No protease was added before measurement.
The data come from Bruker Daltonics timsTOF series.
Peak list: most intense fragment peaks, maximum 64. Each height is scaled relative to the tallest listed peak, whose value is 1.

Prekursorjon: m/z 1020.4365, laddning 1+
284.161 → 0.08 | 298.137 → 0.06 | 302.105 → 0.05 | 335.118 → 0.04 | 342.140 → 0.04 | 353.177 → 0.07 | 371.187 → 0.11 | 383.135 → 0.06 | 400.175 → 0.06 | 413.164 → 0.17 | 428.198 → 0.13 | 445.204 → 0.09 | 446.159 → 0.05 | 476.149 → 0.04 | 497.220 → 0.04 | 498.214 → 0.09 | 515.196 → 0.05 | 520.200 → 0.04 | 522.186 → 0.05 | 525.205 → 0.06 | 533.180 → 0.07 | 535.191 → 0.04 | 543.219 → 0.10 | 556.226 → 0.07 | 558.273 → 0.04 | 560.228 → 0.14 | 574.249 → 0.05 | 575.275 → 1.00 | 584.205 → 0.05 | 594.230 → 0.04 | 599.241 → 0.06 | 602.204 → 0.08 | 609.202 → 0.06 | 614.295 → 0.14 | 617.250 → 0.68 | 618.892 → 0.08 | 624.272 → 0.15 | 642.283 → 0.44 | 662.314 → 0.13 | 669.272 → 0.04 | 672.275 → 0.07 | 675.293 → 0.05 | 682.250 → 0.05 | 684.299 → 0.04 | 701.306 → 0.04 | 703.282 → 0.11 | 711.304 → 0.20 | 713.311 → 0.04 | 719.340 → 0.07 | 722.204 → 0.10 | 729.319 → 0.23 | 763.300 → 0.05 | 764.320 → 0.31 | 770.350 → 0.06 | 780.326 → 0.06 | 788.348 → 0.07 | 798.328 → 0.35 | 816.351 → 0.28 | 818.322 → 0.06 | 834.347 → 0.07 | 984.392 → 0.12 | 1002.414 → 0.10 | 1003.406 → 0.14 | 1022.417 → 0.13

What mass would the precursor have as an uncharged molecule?
1019.429 Da, where the mass equals 1 times (m/z − 1.00728).

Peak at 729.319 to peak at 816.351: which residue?
The spacing comes out at 87.032. That corresponds to serine (S), residue mass 87.032.

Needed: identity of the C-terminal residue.
W (tryptophan).

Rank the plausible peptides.
WDGSPVSSW
Reliability: firm
Other candidates: none found

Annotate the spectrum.
- y5, 575.275
- y6, 662.314
- y7, 719.340
- y8, 834.347
- b2, 302.105
- b4, 446.159
- b5, 543.219
- b6, 642.283
- b7, 729.319
- b8, 816.351
- y7-H2O, 701.306
- b5-H2O, 525.205
- b6-H2O, 624.272
- b7-H2O, 711.304
- b8-H2O, 798.328
- a6, 614.295
- a8, 788.348
- parent-H2O, 1002.414
- parent-NH3, 1003.406
- int. SPV, 284.161
- int. SPVS, 371.187

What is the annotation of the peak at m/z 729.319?
The annotation at m/z 729.319 is b7, which stands for the first 7 residues (WDGSPVS), charge 1+.

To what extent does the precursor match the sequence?
The deviation from the calculated m/z of 1020.4421 is -5.5 ppm.

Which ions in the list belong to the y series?
y5, y6, y7 and y8.